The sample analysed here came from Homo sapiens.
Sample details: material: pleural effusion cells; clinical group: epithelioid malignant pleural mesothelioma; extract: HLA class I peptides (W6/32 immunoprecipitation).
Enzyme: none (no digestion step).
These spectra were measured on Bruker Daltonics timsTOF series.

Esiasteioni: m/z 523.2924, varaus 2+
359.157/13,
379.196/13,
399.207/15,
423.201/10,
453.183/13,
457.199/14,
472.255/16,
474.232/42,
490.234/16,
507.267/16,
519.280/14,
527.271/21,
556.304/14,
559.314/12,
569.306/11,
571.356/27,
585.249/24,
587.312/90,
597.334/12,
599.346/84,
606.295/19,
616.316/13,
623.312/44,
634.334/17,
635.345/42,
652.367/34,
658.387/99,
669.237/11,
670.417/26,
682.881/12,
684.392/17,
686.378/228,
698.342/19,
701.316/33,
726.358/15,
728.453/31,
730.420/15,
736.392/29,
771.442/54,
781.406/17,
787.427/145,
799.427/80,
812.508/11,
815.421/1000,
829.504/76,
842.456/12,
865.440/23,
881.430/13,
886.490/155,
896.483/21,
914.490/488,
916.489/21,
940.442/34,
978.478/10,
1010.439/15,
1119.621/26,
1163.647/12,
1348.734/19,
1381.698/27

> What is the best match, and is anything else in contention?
{"SETRLVEVL": 0.99}

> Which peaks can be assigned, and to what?
815.421: b7
914.490: b8
686.378: b6
886.490: a8
787.427: a7
658.387: a6
587.312: b5
829.504: y7
474.232: b4
896.483: b8-H2O
399.207: b7-H2O++
457.199: b4-NH3
559.314: a5
569.306: b5-H2O

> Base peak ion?
The ion at m/z 815.421 is b7, corresponding to the first 7 residues (SETRLVE), charge 1+.

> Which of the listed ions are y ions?
y7.

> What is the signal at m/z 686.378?
At m/z 686.378 the ion is b6, which denotes the first 6 residues (SETRLV), charge 1+.

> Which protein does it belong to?
Protein disulfide isomerase CRELD1 (CRELD1, Q96HD1), residues 86 to 94.